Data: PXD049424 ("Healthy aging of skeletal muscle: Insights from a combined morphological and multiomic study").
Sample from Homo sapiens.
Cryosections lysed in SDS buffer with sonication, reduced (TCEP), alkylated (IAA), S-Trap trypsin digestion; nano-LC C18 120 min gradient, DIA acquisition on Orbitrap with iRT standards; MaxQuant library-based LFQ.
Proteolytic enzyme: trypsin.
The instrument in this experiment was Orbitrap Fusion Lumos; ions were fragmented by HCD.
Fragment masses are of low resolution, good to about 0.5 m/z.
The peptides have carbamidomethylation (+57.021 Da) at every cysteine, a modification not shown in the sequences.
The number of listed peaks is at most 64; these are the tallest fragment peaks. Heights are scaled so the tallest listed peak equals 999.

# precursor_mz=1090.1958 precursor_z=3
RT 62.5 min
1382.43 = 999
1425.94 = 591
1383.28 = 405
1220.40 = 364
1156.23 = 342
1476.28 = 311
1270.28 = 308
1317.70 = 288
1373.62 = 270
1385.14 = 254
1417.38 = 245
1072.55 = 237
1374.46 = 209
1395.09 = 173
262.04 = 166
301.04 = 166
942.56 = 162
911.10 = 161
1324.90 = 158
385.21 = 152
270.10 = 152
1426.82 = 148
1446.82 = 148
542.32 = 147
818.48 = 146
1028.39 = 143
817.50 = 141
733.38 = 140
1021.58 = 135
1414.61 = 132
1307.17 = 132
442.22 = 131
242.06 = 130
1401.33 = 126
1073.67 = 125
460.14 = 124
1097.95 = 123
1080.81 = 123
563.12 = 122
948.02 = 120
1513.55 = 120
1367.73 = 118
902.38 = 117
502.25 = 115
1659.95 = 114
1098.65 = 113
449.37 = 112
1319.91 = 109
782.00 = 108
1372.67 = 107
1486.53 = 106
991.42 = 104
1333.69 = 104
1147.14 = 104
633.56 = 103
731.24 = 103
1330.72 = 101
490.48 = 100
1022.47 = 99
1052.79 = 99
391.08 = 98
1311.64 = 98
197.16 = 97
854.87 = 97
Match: GCTVSPQVEDSEGTIQFDGEGYALVSRPIR isolated at M+1
How sure: 75%
Also possible: GCTVSPQVEDSEGTIQ[Deamidated]FDGEGYALVSRPIR - 10%
A deamidated peptide is hard to tell from a heavier isotope of the unmodified one.
Explained peaks (top candidate): 270.10 y2-18 | 301.04 b3-18 | 385.21 y3 | 854.87 y15^2+ | 911.10 y16^2+ | 1097.95 y20^2+ or b21^2+ | 1220.40 y22^2+ | 1311.64 b25-18^2+ | 1317.70 y12 | 1333.69 y24^2+ | 1382.43 y25^2+ | 1414.61 y13-18 | 1425.94 y26^2+